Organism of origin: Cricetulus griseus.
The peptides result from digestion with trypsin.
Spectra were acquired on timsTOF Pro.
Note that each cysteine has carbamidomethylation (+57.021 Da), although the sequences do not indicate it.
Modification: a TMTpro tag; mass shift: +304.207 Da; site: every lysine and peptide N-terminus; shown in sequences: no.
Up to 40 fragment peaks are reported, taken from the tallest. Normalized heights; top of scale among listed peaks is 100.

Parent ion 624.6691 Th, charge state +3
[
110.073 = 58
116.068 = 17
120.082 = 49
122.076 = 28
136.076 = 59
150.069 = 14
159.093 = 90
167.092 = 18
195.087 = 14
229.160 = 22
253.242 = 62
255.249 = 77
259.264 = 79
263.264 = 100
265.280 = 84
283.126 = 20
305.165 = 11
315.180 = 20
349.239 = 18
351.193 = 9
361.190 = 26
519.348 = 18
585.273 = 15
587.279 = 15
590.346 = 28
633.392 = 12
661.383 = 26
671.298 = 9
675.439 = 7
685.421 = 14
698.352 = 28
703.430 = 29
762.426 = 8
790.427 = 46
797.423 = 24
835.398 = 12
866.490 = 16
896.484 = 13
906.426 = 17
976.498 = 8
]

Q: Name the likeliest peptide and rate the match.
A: DLGAEWVVLGHSER
Conf.: firm

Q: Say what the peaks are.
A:
585.273	y5
698.352	y6
797.423	y7
896.484	y8
590.346	b3
661.383	b4
790.427	b5
976.498	b6
762.426	a5
110.073	Imm-H
159.093	Imm-W
Looks chimeric with: ITPSYVAFTPEGER [z=3] - b2 519.348, y5 587.279, b4 703.430, b5 866.490, y8 906.426